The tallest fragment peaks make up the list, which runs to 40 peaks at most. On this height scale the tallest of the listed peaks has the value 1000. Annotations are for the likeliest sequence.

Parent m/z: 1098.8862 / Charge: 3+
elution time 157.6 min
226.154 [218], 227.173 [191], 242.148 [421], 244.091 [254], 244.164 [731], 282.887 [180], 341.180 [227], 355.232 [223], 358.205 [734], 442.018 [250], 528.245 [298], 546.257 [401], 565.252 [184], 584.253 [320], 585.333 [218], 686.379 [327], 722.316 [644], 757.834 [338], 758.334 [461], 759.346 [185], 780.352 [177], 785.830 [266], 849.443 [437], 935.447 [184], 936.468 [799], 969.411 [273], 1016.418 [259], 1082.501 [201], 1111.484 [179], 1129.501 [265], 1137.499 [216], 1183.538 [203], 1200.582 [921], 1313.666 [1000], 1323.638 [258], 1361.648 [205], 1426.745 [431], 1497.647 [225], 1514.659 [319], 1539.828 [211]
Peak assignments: {"244.164": "y2", "358.205": "y3", "585.333": "y5", "686.379": "y6", "849.443": "y7", "936.468": "y8", "1200.582": "y10", "1313.666": "y11", "1426.745": "y12", "1539.828": "y13", "546.257": "b5", "758.334": "b7", "1016.418": "b9", "1129.501": "b10", "1514.659": "b14", "226.154": "y2-H2O", "341.180": "y3-NH3", "1082.501": "y9-NH3", "528.245": "b5-H2O", "1111.484": "b10-H2O", "227.173": "internal LI", "242.148": "internal IQ", "244.091": "internal NE", "355.232": "internal IQL", "584.253": "internal PDEEI"}
Best match: IAMETPDEEIANEAIQLIITYSYTNLNPK
Confidence: almost certain
Elemental formula: C146H232N34O50S; Monoisotopic mass: 3293.6377 Da; Share of listed intensity explained: 73%; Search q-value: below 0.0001; Protein match: Ubiquitin carboxyl-terminal hydrolase 24 (usp24, A0A671UTA1); Protein positions: 831-859; Species: Sparus aurata; Observed mass: 3293.637 Da; Residues the ladder does not order: I1-T5, P6-D7, A11-A14, I15-Q16, T20-Y21, N25-L26, P28-K29

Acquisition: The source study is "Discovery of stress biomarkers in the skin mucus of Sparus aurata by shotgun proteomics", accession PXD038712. The sample under study is from Sparus aurata. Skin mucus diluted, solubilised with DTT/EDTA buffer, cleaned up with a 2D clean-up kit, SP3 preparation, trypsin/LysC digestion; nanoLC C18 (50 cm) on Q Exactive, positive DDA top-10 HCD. Digest: trypsin. Source instrument: Q Exactive.